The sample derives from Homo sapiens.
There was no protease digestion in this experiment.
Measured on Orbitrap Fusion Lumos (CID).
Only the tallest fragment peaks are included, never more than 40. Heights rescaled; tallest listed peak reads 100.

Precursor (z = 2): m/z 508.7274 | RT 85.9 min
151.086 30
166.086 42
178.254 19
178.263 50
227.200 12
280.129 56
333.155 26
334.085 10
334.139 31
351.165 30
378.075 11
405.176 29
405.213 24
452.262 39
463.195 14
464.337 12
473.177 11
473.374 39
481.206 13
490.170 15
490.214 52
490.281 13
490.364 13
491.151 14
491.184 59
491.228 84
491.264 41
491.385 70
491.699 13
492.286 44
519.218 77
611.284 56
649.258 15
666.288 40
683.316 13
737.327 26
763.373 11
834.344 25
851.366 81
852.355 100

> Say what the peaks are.
mz,ion
166.086,y1
280.129,y2
351.165,y3
683.316,y6
334.139,b3
405.176,b4
519.218,b5
666.288,b6
737.327,b7
851.366,b8
333.155,y3-H2O
481.206,y4-NH3
649.258,b6-NH3
834.344,b8-NH3

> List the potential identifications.
DAFANFANF
Match confidence: firm
Alternatives: none

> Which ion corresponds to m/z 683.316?
m/z 683.316 is y6: the last 6 residues (ANFANF), charge 1+.

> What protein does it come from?
Clathrin interactor 1 (CLINT1, Q14677), residues 615 to 623.